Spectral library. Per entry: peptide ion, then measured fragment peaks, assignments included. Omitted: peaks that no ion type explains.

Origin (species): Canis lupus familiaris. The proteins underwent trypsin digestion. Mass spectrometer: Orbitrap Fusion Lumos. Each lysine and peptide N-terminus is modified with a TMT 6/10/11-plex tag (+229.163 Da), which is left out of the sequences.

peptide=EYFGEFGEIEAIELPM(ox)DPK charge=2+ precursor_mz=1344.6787
230.170 18 whole tag
314.171 2 IEA internal
331.218 5 a1
334.140 3 FGE internal
359.213 13 b1
376.276 9 y1
473.329 100 y2
494.282 5 a2
522.276 11 b2
588.356 2 y3
641.350 3 a3
669.346 8 b3
726.367 8 b4
768.445 11 y5-CH4SO
827.415 5 a5
832.446 6 y5
855.410 13 b5
1002.477 6 b6
1059.498 6 b7
1160.548 3 a8
1188.542 16 b8
1301.627 4 b9
1430.671 6 b10
1483.702 2 b11-H2O
1501.709 7 b11
1614.788 3 b12
How sure: firm

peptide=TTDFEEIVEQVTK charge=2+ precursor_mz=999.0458
230.170 100 whole tag
303.222 14 a1
331.218 23 b1
376.276 32 y1
432.264 10 b2
477.324 51 y2
547.293 96 b3
576.392 27 y3
666.368 12 a4
694.361 13 b4
704.453 21 y4
795.409 12 a5
823.404 39 b5
833.496 27 y5
932.563 23 y6
952.447 74 b6
1045.652 13 y7
1065.533 46 b7
1164.599 15 b8
1293.642 24 b9
1421.701 10 b10
1450.803 9 y10
How sure: firm

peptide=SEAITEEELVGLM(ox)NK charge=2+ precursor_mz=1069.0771
230.170 100 whole tag
317.202 20 b1
376.276 23 y1
446.245 56 b2
489.289 19 a3
517.283 60 b3
573.357 45 y3-CH4SO
630.367 60 b4
743.464 36 y5-CH4SO
1084.650 22 y8-CH4SO
1118.545 53 b8
1231.620 21 b9
1330.701 24 b10
How sure: firm

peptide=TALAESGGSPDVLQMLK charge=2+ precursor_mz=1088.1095
213.087 18 PD internal
230.170 68 whole tag
331.217 43 b1
374.260 34 a2
376.275 100 y1
402.256 88 b2
489.360 45 y2
515.339 67 b3
586.376 54 b4
620.402 50 y3
715.421 70 b5
748.457 42 y4
802.451 29 b6
861.544 51 y5
916.498 38 b8
1003.526 67 b9
1172.692 70 y8
1215.606 56 b11
1314.677 32 b12
1373.760 30 y11
1460.792 23 y12
How sure: firm